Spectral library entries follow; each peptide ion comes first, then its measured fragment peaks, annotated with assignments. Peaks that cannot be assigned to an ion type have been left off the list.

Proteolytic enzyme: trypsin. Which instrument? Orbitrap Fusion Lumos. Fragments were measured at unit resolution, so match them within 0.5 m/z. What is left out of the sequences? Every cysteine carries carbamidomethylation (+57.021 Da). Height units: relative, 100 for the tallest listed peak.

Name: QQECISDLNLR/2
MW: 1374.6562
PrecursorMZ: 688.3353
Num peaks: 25
101.20 4 a_1
175.09 13 y_1
229.08 4 a_2
239.14 15 b_2-H2O
240.12 34 b_2-NH3
257.17 7 b_2
288.24 6 y_2
368.17 12 b_3-H2O
369.13 22 b_3-NH3
385.21 9 y_3-NH3
386.18 11 b_3
402.30 10 y_3
498.25 4 y_4-NH3
515.27 45 y_4
528.18 4 b_4-H2O
529.12 7 b_4-NH3
613.34 3 y_5-NH3
630.41 19 y_5
679.27 61 precursor-H2O++
699.34 4 y_6-H2O
717.38 100 y_6
830.41 40 y_7
843.29 9 b_7-H2O
990.40 9 y_8
1119.44 3 y_9
Confidence: near certain, 99%

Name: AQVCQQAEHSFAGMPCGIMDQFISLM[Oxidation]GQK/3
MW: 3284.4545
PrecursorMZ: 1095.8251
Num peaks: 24
103.93 9 imm. M
110.05 16 imm. H
120.09 17 imm. F
129.10 40 y_1-H2O
147.17 16 y_1
183.06 18 b_2-NH3
200.12 100 b_2
299.23 38 b_3
332.27 52 y_3
459.05 20 b_4
479.17 50 y_4
574.26 24 y_5-H2O
587.18 29 b_5
592.36 36 y_5
679.31 67 y_6
680.30 30 y_6 iso1
715.33 25 b_6
792.38 36 y_7
793.39 20 y_7 iso1
871.39 50 y_15++
939.73 15 y_8
1357.48 10 b_12
1465.83 18 y_13-H2O
1545.54 7 b_14
Confidence: near certain, 99%

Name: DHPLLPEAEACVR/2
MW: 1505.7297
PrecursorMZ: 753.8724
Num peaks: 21
110.11 7 imm. H
175.19 8 y_1
225.09 26 a_2
235.15 8 b_2-H2O
253.18 100 b_2
332.08 8 b_3-H2O
350.25 12 b_3
417.11 3 y_3-NH3
434.29 2 y_3
435.20 7 a_4
445.06 7 b_4-H2O
463.23 24 b_4
466.23 11 y_8++
505.34 10 y_4
548.35 9 a_5
576.26 15 b_5
634.24 5 y_5
705.29 17 y_6
834.35 7 y_7
931.36 94 y_8
1254.55 12 y_11
Confidence: near certain, 99%

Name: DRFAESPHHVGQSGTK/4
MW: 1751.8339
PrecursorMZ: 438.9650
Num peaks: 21
110.13 100 imm. H
120.05 34 imm. F
129.14 55 y_1-H2O
147.17 41 y_1
248.33 15 y_2
305.16 31 y_3
378.95 40 y_11+++
392.23 42 y_4
419.22 38 b_3
476.16 75 y_9++
490.29 99 b_4
520.32 32 y_5
539.22 48 b_9++
591.37 27 a_5
617.51 26 b_11++
619.30 66 b_5
676.34 31 y_7
775.42 29 a_7
813.57 49 y_8
923.47 9 b_8-NH3
940.34 9 b_8
Confidence: near certain, 99%